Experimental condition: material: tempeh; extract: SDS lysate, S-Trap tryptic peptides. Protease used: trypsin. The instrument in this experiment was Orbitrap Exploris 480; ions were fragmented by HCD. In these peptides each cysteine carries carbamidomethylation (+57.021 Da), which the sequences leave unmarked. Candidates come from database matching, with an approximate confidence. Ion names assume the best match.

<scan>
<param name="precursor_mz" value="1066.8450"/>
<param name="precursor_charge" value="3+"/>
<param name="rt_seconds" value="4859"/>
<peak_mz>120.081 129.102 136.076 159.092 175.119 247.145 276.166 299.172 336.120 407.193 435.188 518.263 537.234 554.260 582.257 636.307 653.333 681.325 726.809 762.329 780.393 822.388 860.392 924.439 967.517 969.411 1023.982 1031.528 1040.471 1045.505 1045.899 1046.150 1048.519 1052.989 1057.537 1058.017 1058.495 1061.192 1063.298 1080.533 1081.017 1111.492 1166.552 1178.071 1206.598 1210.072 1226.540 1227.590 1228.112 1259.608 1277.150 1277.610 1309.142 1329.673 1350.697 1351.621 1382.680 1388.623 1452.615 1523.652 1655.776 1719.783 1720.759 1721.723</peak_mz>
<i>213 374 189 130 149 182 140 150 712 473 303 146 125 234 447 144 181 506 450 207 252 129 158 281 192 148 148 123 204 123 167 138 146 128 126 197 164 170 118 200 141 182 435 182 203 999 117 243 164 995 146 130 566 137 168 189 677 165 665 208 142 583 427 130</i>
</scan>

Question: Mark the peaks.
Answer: y23++ 1210.072, y24++ 1259.608, b3 336.120, y26++ 1382.680, y13 1452.615, y16 1719.783, y25++ 1309.142, b6 681.325, a4 407.193, y13++ 726.809, b5 582.257, y22++ 1166.552, b4 435.188, b9 924.439, b7 780.393, a5 554.260, immonium F 120.081, y14 1523.652, y14++ 762.329, y20++ 1080.533, immonium Y 136.076, y10 1111.492, int. VF 247.145, y23-CH4SO++ 1178.071, a6 653.333, y13-CH4SO 1388.623, y16++ 860.392, y1 175.119, y19++ 1023.982, y8 969.411, y16-CH4SO 1655.776, y2 276.166, y7 822.388, p-CH4SO+++ 1045.505

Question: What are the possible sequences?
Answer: YGDVFVVSGDLAQKPVAPEDAAM[Oxidation]MQSAETR 0.90; else YGDVFVVSGDLAQKPVAPEDAAMM[Oxidation]QSAETR 0.10
The doubt is over which residue is modified.

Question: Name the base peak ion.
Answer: Assignment for m/z 1210.072: y23++, i.e. the last 23 residues (SGDLAQKPVAPEDAAMMQSAETR), charge 2+.

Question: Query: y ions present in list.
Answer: y1, y2, y7, y8, y10, y13, y14, y16, y19, y20, y22, y23, y24, y25 and y26.

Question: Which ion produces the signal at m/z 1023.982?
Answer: The peak at m/z 1023.982 is the ion y19++, which here means the last 19 residues (AQKPVAPEDAAMMQSAETR), charge 2+.

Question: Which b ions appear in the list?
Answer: b3, b4, b5, b6, b7 and b9.